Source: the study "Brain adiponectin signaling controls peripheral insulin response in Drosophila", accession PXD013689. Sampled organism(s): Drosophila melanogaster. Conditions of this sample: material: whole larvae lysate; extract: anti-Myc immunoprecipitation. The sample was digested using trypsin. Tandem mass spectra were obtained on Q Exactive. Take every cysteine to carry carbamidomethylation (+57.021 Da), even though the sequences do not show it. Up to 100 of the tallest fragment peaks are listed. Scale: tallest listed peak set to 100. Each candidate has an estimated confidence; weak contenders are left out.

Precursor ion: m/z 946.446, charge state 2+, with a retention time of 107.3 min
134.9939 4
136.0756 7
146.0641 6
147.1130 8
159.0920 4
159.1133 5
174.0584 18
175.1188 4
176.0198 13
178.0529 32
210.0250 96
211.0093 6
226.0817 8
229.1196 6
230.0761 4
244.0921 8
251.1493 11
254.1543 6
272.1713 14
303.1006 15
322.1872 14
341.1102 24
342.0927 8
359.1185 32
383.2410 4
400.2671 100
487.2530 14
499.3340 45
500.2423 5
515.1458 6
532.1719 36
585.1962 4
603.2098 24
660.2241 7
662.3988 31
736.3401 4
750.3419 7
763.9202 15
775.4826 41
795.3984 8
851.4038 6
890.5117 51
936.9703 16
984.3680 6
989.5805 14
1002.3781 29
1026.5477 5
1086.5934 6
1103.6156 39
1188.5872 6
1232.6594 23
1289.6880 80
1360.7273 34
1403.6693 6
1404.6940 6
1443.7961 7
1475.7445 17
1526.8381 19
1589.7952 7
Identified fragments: 136.0756 (immonium Y), 146.0641 (a1), 147.1130 (y1), 174.0584 (b1), 226.0817 (internal EN-H2O), 229.1196 (internal DL), 230.0761 (internal ND), 244.0921 (internal EN), 303.1006 (b2), 341.1102 (internal END-H2O), 359.1185 (internal END), 383.2410 (y3-NH3), 400.2671 (y3), 499.3340 (y4), 515.1458 (b4-NH3), 532.1719 (b4), 585.1962 (b5-H2O), 603.2098 (b5), 660.2241 (b6), 662.3988 (y5), 775.4826 (y6), 795.3984 (y14^2), 851.4038 (y15-NH3^2), 890.5117 (y7), 984.3680 (b9-H2O), 989.5805 (y8), 1002.3781 (b9), 1086.5934 (y9-NH3), 1103.6156 (y9), 1232.6594 (y10), 1289.6880 (y11), 1360.7273 (y12), 1475.7445 (y13), 1589.7952 (y14)
Possible peptides:
  [Acetyl]-MENDAGENVDLYVPRK 0.99
Modified residues: acetylation on the N-terminus; Elemental formula: C80H126N22O29S; Monoisotopic mass: 1890.8782 Da; Share of listed intensity explained: 70%; Cleavages seen: 14 of 15; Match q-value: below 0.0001; Precursor neutral mass: 1890.877 Da